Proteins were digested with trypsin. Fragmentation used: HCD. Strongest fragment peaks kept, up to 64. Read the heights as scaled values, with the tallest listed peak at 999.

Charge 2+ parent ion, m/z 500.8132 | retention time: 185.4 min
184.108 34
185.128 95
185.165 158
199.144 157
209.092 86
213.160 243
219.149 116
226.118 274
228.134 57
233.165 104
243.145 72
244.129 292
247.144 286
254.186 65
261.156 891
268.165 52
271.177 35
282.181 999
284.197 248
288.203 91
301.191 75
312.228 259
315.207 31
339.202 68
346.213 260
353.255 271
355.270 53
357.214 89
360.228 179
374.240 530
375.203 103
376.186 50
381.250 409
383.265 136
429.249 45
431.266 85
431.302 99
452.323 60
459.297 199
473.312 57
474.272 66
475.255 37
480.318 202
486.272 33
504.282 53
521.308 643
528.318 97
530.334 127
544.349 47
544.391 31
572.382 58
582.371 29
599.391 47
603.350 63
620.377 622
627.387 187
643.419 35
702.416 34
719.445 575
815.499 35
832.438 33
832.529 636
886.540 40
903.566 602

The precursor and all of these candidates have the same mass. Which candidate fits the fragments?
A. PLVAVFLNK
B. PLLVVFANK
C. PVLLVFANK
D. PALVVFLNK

Answer: D
In terms of matched b and y ions, the counts are 9 for A, 3 for B, 3 for C and 12 for D.

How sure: 99%
Matched peaks:
261.156 y2
374.240 y3
521.308 y4
620.377 y5
719.445 y6
360.228 y6(2+)
832.529 y7
903.566 y8
282.181 b3
381.250 b4
480.318 b5
627.387 b6
243.145 y2-18
244.129 y2-17
357.214 y3-17
504.282 y4-17
603.350 y5-17
702.416 y6-17
815.499 y7-17
886.540 y8-17
254.186 a3
353.255 a4
452.323 a5
599.391 a6
185.128 AL internal
185.165 LV-28 internal
199.144 VV internal
213.160 LV internal
219.149 VF-28 internal
228.134 LN internal
247.144 VF internal
284.197 ALV internal
312.228 LVV internal
346.213 VVF internal
375.203 FLN internal
383.265 ALVV internal
459.297 LVVF internal
474.272 VFLN internal